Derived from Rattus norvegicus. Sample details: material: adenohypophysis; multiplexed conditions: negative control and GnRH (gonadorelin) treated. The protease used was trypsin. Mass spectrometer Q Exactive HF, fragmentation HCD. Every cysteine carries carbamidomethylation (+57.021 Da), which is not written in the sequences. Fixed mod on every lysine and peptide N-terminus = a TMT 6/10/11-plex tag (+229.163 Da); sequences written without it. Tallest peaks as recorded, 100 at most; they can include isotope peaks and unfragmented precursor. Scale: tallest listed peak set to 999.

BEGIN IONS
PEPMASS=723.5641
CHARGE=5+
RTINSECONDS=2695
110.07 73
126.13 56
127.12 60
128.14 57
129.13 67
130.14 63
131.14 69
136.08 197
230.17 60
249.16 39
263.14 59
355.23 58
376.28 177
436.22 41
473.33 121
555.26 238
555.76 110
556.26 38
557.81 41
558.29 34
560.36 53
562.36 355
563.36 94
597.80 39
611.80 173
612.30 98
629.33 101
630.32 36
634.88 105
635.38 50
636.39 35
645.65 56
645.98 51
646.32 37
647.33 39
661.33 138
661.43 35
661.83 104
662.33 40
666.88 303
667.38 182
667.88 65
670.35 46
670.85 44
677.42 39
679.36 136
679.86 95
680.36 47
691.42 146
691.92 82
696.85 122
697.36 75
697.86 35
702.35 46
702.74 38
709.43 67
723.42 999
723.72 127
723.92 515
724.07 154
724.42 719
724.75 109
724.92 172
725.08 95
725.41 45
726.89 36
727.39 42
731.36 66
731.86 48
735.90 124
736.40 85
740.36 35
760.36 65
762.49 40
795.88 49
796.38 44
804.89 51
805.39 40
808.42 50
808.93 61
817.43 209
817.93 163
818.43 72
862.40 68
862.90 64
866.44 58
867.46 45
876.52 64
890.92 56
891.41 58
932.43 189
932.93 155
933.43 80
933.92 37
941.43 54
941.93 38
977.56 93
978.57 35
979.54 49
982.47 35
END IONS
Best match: HFDMPHDIVASEDGTVYIGDAHTNTVWK 0.99
Modifications: only the fixed ones; Calculated monoisotopic mass: 3612.7713 Da; Error: +3.5 ppm; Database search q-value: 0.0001; Protein's organism: Rattus norvegicus; Neutral mass: 3612.784 Da
Assignments:
110.07	Imm-H
126.13	reporter ion
127.12	reporter ion
128.14	reporter ion
129.13	reporter ion
130.14	reporter ion
131.14	reporter ion
136.08	Imm-Y
230.17	intact tag
263.14	internal-VY
376.28	y1
555.26	b7++
555.76	b7++ 13C
556.26	b7++ 13C2
557.81	y7++
562.36	y2
563.36	y2 13C
611.80	b8++
612.30	b8++ 13C
629.33	b3
661.33	b9++
661.43	y3
670.35	y10-H2O++
670.85	y10-H2O++ 13C
679.36	y10++
679.86	y10++ 13C
680.36	y10++ 13C2
696.85	b10++
726.89	y11-H2O++
727.39	y11-NH3++
731.36	b11-H2O++
731.86	b11-H2O++ 13C
735.90	y11++
736.40	y11++ 13C
740.36	b11++
760.36	b4
795.88	b12-H2O++
796.38	b12-H2O++ 13C
804.89	b12++
805.39	b12++ 13C
808.42	y12-H2O++
808.93	y12-NH3++
817.43	y12++
817.93	y12++ 13C
818.43	y12++ 13C2
862.40	b13++
862.90	b13++ 13C
876.52	y5
890.92	b14++
932.43	b15-H2O++
932.93	b15-H2O++ 13C
933.43	b15-H2O++ 13C2
933.92	b15-H2O++ 13C3
941.43	b15++
941.93	b15++ 13C
977.56	y6